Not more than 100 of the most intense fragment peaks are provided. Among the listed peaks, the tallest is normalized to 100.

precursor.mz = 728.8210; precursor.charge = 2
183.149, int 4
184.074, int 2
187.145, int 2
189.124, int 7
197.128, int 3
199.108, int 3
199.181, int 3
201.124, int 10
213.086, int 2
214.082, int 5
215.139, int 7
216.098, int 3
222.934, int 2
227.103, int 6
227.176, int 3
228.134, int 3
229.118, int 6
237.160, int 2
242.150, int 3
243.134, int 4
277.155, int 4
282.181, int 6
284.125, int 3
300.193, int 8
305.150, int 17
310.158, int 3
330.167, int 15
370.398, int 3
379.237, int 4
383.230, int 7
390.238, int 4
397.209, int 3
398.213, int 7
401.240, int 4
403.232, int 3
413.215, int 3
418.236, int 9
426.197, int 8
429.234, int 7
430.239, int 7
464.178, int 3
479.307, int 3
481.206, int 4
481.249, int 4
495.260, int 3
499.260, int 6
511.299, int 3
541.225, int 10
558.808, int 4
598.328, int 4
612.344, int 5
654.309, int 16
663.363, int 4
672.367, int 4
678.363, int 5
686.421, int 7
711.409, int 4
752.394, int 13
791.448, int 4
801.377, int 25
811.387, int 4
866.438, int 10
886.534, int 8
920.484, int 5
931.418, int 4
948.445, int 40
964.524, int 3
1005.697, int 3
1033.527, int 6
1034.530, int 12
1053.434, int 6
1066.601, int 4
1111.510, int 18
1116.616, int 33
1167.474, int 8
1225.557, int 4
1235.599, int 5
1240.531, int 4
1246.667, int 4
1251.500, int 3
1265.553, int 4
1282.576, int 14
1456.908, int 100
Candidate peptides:
  SSGNYFFLDNTGI, carrying a sodium ion in place of a proton (+21.982 Da) at an undetermined site, probability 0.90
Measured neutral mass: 1455.627 Da
Identified fragments:
m/z 189.124: y2
m/z 541.225: y5
m/z 654.309: y6
m/z 801.377: y7
m/z 948.445: y8
m/z 1111.510: y9
m/z 1225.557: y10
m/z 1282.576: y11
m/z 1053.434: b9
m/z 1167.474: b10
m/z 931.418: y8-NH3
m/z 1265.553: y11-NH3
m/z 214.082: b3-H2O
m/z 1251.500: b11-NH3

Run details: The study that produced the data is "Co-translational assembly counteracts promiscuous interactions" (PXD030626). The sample comes from Saccharomyces cerevisiae. Experimental condition: material: affinity pull-down eluate. The protease here was trypsin. Note that the instrument was Orbitrap Fusion Lumos. Charge deconvolution was applied to those fragments whose charge was readable.